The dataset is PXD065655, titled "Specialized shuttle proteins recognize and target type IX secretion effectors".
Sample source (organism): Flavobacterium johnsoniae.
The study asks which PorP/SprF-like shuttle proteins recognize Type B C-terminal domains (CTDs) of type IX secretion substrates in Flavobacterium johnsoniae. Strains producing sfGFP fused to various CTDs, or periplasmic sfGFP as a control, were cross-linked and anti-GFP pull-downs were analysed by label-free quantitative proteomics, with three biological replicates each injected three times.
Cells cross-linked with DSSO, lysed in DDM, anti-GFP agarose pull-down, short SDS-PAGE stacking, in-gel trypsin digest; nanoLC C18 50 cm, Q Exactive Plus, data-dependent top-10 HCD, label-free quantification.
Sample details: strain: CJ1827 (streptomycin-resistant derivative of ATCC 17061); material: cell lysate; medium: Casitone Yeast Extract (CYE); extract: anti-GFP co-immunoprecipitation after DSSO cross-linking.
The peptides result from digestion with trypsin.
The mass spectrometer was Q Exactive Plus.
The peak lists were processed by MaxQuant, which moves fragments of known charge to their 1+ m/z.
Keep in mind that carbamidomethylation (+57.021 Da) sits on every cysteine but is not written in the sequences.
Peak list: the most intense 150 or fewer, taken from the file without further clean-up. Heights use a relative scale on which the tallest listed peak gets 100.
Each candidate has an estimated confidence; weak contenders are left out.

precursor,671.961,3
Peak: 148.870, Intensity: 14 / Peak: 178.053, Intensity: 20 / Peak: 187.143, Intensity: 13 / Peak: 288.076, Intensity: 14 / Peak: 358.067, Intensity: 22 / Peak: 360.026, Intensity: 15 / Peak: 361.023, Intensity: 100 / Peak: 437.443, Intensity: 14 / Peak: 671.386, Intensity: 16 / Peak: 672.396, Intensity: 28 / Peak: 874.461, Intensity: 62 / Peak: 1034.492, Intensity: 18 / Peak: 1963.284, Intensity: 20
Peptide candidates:
- M[Oxidation]QSASTCPTCGGSGQILDK - 0.60
Neutral mass: 2012.861 Da
Matched peaks: 874.461 y9; 1034.492 y10 +C